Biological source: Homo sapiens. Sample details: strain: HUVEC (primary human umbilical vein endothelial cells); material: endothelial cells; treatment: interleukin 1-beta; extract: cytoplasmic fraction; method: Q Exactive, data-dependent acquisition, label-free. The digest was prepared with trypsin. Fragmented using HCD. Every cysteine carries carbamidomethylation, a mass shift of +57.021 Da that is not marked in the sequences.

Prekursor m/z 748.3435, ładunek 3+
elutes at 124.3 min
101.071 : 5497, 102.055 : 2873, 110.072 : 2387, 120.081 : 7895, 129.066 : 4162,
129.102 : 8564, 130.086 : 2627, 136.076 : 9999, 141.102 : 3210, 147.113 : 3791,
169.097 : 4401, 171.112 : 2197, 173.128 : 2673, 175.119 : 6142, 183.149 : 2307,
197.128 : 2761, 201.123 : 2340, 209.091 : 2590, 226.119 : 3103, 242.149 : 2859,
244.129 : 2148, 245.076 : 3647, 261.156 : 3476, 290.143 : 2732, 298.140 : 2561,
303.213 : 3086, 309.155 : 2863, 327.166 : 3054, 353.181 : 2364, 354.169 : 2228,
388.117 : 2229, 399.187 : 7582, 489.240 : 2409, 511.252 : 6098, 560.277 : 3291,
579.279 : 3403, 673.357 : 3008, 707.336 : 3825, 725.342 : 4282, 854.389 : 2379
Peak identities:
| m/z | ion |
|---|---|
| 147.113 | y1 +K |
| 261.156 | y2 +N |
| 511.252 | y4 +SY |
| 854.389 | y7 +DEV |
| 169.097 | b2 +PA |
| 298.140 | b3 +E |
| 399.187 | b4 +T |
| 725.342 | b7 +PTQ |
| 129.102 | y1-H2O |
| 130.086 | y1-NH3 |
| 244.129 | y2-NH3 |
| 579.279 | b6-H2O |
| 707.336 | b7-H2O |
| 141.102 | a2 |
| 242.149 | int. QI |
| 245.076 | int. DE |
| 309.155 | int. PTQ-H2O |
| 327.166 | int. PTQ |
| 101.071 | imm Q |
| 102.055 | imm E |
| 120.081 | imm F |
| 136.076 | imm Y |
Sequence: PAETPTQIQEM(ox)FDEVSYNK
How sure: 90%
Modifications: oxidation on M11; Share of listed intensity explained: 65%; Bonds covered: 8 of 18; Source protein: Endoplasmic reticulum aminopeptidase 2 (ERAP2, Q6P179); Location: 439-457; Measured neutral mass: 2242.009 Da; Order not fixed by the main ion series: P1-A2, P5-Q7, I8-F12, D13-V15, S16-Y17